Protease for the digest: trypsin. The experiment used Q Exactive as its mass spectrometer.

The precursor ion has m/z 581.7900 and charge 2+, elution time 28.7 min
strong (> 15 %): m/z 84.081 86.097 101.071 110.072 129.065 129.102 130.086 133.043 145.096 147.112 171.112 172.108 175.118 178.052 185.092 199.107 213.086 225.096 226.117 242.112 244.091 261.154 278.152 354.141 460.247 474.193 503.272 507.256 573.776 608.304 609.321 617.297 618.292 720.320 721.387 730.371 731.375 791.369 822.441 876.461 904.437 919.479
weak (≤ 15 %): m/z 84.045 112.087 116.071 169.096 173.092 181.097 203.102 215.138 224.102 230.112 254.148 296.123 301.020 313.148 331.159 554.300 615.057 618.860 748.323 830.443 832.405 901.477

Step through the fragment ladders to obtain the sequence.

The neutral mass calculated from the precursor m/z 581.7900 and charge 2+ is 1161.565 Da.

y ladder as read from the C-terminus, with water plus a proton (19.018) as the base:
y1 147.112: +128.094 = K
y2 278.152: +131.040 = M
y4 507.256: +229.104 = perhaps Q + T (order unknown)
y5 608.304: +101.048 = T
y6 721.387: +113.083 = L/I
y7 822.441: +101.054 = T
y8 919.479: +97.038 = P
From the last y ion to the intact peptide (MH+): 243.09 = perhaps D + Q, or E + N, or G + W (order unknown)

b series, read from the N-terminus, beginning at a proton (1.007):
b(n) 129.065: +128.058 = perhaps Q, or A + G (order unknown)
b(n) 244.091: +115.026 = D

Result: <gap 128.058>DPTLT<gap 229.104>MK, incomplete where a mass is shown. Any L could be I.

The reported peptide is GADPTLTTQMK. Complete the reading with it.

128.058: GA, 128.059 by calculation
229.104: TQ, 229.106 by calculation
Calculated mass 1161.570 Da; observed 1161.565 Da.

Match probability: 99%
Fragment ions: 86.097 = immonium L/I, 101.071 = a2, 129.065 = b2, 129.102 = y1-H2O, 147.112 = y1, 721.387 = y6, 608.304 = y5, 822.441 = y7, 84.081 = immonium K-NH3, 130.086 = y1-NH3, 460.247 = y8(2+), 278.152 = y2, 919.479 = y8, 244.091 = b3, 507.256 = y4, 901.477 = y8-H2O, 84.045 = immonium Q-NH3, 313.148 = int TTQ-H2O, 331.159 = int TTQ